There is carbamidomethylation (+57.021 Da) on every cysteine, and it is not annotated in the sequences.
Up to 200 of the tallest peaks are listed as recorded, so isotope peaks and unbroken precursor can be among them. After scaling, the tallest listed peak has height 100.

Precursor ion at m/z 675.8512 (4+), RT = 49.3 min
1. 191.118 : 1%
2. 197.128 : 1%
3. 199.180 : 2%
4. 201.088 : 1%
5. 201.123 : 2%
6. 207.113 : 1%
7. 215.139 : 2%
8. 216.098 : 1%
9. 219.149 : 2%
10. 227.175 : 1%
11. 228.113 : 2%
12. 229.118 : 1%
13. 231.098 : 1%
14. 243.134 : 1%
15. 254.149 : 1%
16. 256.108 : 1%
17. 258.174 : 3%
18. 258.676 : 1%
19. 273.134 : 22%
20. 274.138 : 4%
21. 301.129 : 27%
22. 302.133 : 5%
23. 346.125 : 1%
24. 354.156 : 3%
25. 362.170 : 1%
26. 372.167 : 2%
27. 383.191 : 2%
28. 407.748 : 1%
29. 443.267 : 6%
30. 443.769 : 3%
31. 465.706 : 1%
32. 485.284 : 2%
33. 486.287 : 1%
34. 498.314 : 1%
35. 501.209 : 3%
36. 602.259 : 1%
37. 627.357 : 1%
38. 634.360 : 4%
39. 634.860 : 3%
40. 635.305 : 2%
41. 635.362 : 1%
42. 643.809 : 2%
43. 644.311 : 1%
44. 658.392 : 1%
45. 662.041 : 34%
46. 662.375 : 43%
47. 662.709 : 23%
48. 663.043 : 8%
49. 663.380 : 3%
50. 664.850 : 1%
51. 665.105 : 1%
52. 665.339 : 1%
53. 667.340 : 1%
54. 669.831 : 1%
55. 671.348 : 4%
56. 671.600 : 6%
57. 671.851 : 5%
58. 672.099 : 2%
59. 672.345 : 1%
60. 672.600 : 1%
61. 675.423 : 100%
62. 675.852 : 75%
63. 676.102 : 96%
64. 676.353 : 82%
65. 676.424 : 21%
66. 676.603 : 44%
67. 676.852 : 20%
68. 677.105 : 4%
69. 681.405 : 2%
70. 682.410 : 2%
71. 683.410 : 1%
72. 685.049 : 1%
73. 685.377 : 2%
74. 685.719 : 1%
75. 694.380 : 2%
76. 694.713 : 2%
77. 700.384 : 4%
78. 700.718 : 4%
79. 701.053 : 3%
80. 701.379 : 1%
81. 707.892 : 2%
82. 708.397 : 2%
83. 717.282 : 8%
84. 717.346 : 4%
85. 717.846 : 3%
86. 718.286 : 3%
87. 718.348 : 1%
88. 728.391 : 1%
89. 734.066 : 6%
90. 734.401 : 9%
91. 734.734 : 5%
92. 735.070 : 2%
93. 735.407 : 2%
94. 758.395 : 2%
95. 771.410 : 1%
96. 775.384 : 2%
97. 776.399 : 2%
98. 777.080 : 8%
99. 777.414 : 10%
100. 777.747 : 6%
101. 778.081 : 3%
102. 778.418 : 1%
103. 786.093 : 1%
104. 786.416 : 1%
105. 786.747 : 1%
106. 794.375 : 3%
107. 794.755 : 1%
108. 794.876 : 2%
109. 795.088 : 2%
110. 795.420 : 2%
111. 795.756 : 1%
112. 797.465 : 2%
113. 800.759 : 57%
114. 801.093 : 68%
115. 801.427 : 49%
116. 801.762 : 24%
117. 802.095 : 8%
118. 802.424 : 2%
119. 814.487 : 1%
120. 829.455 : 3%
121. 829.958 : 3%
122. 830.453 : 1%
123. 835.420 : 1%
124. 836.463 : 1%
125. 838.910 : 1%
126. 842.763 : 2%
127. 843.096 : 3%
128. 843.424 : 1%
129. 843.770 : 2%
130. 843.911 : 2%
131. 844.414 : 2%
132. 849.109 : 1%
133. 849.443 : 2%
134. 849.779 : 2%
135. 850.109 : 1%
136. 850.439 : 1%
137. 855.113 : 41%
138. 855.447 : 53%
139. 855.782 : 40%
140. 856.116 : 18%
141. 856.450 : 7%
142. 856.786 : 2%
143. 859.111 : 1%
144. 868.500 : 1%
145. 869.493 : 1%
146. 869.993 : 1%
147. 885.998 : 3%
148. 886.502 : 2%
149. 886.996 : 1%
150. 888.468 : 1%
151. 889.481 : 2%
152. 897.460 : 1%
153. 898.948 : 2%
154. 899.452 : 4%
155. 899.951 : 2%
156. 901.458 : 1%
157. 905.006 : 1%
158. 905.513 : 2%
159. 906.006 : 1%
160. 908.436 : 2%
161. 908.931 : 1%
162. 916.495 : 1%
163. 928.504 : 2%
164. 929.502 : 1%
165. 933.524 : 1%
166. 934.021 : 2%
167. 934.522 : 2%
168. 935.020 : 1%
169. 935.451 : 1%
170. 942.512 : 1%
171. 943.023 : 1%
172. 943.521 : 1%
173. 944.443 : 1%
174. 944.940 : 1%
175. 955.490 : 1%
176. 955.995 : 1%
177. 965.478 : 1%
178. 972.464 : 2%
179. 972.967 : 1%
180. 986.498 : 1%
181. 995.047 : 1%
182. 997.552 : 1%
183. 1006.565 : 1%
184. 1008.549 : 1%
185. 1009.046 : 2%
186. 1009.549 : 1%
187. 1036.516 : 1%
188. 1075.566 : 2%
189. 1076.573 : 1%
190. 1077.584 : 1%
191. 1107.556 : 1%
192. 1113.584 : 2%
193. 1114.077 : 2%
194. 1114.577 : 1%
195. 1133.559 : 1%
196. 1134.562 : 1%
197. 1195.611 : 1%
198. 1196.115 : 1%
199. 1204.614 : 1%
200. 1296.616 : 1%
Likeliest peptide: HYAETN(+0.98)GRLGSVFPGVEAGLEALRR
Probability correct: 99%
Runners-up: n/a
Elemental formula: C118H186N36O37 | Share of listed intensity explained: 77% | Cleavages seen: 17 of 24 | Observed mass: 2699.376 Da | Residues whose order the peaks leave open: G7-R8, G10-V12, P14-G15, L20-E21, A22-R24
What each peak is: 676.10 (prec^4 13C), 676.35 (prec^4 13C2), 675.85 (prec^4), 801.09 (y23^3 13C), 800.76 (y23^3), 855.45 (y24^3 13C), 801.43 (y23^3 13C2), 676.60 (prec^4 13C3), 662.38 (y19^3 13C), 855.11 (y24^3), 855.78 (y24^3 13C2), 662.04 (y19^3), 301.13 (b2), 801.76 (y23^3 13C3), 662.71 (y19^3 13C2), 273.13 (a2), 856.12 (y24^3 13C3), 777.41 (y22^3 13C), 734.40 (y21^3 13C), 777.08 (y22^3), 663.04 (y19^3 13C3), 717.28 (b6), 734.07 (y21^3), 443.27 (y8^2), 671.60 (prec-17^4), 777.75 (y22^3 13C2), 734.73 (y21^3 13C2), 671.85 (prec-17^4 13C), 302.13 (int(AET)), 700.38 (y20^3), 634.36 (y12^2), 700.72 (y20^3 13C), 671.35 (prec-18^4), 717.35 (b13^2), 274.14 (a2 13C), 718.29 (b6 13C), 829.46 (y16^2), 354.16 (b3-18), 443.77 (y8^2 13C), 634.86 (y12^2 13C), 717.85 (b13^2 13C), 258.17 (y4^2), 794.38 (b15^2), 501.21 (b4), 886.00 (y17^2), 701.05 (y20^3 13C2), 829.96 (y16^2 13C), 778.08 (y22^3 13C3), 843.10 (b24^3 13C), 372.17 (b3), 672.10 (prec-17^4 13C2), 707.89 (y13^2), 794.88 (b15^2 13C), 735.07 (y21^3 13C3), 844.41 (b16^2 13C), 886.50 (y17^2 13C), 797.47 (y7-17), 201.12 (int(VE-28)), 842.76 (b24^3), 972.46 (b19^2), 908.44 (b17^2), 215.14 (int(LE-28)), 708.40 (y13^2 13C), 383.19 (int(PGVE)), 843.91 (b16^2), 643.81 (b12^2), 843.42 (b24^3 13C2), 908.93 (b17^2 13C), 627.36 (y5-17), 887.00 (y17^2 13C2), 972.97 (b19^2 13C), 868.50 (y8-17), 635.36 (y12^2 13C2), 465.71 (b8^2), 672.35 (prec-17^4 13C3), 229.12 (int(VE)), 243.13 (int(LE)), 201.09 (int(AE)), 718.35 (b13^2 13C2), 231.10 (int(ET)), 346.13 (int(ETN(+0.98))), 830.45 (y16^2 13C2), 602.26 (b5), 814.49 (y7), 258.68 (y4^2 13C), 644.31 (b12^2 13C), 407.75 (y7^2), 498.31 (y4-17), 254.15 (int(PGV))

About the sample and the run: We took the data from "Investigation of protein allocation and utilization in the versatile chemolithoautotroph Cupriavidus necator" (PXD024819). Species sampled: Cupriavidus necator H16. Protease for the digest: trypsin. Tandem mass spectra were obtained on Q Exactive HF by means of HCD fragmentation.